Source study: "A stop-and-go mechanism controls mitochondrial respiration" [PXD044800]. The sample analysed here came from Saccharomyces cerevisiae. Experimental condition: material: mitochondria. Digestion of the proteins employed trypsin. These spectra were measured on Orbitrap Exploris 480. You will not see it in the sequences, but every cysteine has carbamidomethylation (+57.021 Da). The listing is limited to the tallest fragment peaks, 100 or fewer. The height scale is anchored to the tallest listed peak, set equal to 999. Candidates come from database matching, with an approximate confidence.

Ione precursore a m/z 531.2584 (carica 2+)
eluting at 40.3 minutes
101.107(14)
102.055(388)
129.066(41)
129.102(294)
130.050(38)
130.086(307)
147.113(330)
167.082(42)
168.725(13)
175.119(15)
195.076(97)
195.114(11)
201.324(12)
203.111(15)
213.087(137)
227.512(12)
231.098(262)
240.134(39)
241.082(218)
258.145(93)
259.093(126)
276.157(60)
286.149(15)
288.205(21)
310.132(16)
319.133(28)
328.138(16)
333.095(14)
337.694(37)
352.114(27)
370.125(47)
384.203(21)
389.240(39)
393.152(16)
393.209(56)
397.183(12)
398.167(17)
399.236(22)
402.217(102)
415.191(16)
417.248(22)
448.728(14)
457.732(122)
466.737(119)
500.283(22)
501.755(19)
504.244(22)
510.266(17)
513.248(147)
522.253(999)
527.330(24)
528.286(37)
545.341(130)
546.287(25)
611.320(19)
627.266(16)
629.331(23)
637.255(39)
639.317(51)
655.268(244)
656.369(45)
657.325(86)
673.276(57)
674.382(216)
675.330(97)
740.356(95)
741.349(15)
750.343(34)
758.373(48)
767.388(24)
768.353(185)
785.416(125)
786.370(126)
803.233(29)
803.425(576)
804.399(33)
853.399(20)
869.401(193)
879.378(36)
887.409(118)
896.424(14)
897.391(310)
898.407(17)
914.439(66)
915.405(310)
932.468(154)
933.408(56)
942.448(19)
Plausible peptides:
1) EEEERLEK 99%
Modified residues: none | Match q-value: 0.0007 | Precursor neutral mass: 1060.502 Da | Order taken from the database: none
Assignments: 101.107 immonium K; 102.055 a1; 129.102 y1-H2O; 130.086 y1-NH3; 147.113 y1; 231.098 a2; 241.082 b2-H2O; 258.145 y2-H2O; 259.093 b2; 276.157 y2; 286.149 int ER; 328.138 b5-H2O++; 337.694 y5++; 370.125 b3-H2O; 389.240 y3; 393.209 y6-H2O++; 397.183 int EER-H2O; 399.236 int ERL; 402.217 y6++; 415.191 int EER; 457.732 y7-H2O++; 466.737 y7++; 522.253 precursor-H2O++; 527.330 y4-H2O; 545.341 y4; 655.268 b5-H2O; 656.369 y5-H2O; 673.276 b5; 674.382 y5; 758.373 a6; 768.353 b6-H2O; 785.416 y6-H2O; 786.370 b6; 803.425 y6; 887.409 a7; 897.391 b7-H2O; 915.405 b7; 932.468 y7